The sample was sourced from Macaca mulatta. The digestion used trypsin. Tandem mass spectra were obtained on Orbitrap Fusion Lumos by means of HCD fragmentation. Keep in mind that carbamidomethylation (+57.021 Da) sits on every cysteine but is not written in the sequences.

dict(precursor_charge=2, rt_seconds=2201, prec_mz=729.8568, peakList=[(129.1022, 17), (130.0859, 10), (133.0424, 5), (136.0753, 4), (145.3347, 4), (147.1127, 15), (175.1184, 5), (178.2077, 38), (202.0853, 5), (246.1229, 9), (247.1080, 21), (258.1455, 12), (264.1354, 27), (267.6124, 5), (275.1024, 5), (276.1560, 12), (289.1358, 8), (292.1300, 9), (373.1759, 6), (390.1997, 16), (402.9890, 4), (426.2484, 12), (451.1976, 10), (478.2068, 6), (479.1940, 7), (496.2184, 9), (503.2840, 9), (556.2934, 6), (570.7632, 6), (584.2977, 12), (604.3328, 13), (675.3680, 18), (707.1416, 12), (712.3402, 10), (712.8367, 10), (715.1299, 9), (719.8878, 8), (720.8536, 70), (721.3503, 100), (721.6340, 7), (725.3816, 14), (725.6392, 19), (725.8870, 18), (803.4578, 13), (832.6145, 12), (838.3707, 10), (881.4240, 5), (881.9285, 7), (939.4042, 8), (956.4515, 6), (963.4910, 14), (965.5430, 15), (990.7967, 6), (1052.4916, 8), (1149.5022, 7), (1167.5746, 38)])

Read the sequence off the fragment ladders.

Converting the precursor at m/z 729.8568 (2+) to neutral mass gives 1457.699 Da.

y series from the C-terminal end, starting value H2O + H+ (19.018):
y1 147.1127: +128.0949 = K
y2 276.1560: +129.0433 = E
y3 390.1997: +114.0437 = N
y4 503.2840: +113.0843 = L/I
y5 604.3328: +101.0488 = T
y6 675.3680: +71.0352 = A
y7 803.4578: +128.0898 = K
y8 963.4910: +160.0332 = C(+57.02)
y10 1167.5746: +204.0836 = a gap that could be F + G
Intact peptide (MH+) less the final y ion: 291.13 = a gap that could be Q + Y

b ladder, starting at 1.007 for a proton, read from the N-terminus:
b2 292.1300: +291.1227 = a gap that could be Q + Y
b4 496.2184: +204.0884 = a gap that could be F + G

Partial sequence: [291.1227][204.0884]CKATLNEK. I and L are not distinguished.

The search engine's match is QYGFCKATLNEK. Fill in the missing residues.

291.1227 Da is QY, whose residues add up to 291.122.
204.0884 Da is GF, whose residues add up to 204.090.
Whole peptide: calculated 1457.697 Da, measured 1457.699.

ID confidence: firm, 99%
What each peak is:
147.1127,y1
276.1560,y2
390.1997,y3
503.2840,y4
604.3328,y5
675.3680,y6
803.4578,y7
963.4910,y8
1167.5746,y10
584.2977,y10²⁺
292.1300,b2
496.2184,b4
129.1022,y1-H2O
130.0859,y1-NH3
258.1455,y2-H2O
373.1759,y3-NH3
275.1024,b2-NH3
478.2068,b4-H2O
479.1940,b4-NH3
838.3707,b7-NH3
939.4042,b8-NH3
1052.4916,b9-NH3
264.1354,a2
720.8536,precursor-H2O²⁺
721.3503,precursor-NH3²⁺
289.1358,internal-CK
133.0424,C(cam) immonium
136.0753,Y immonium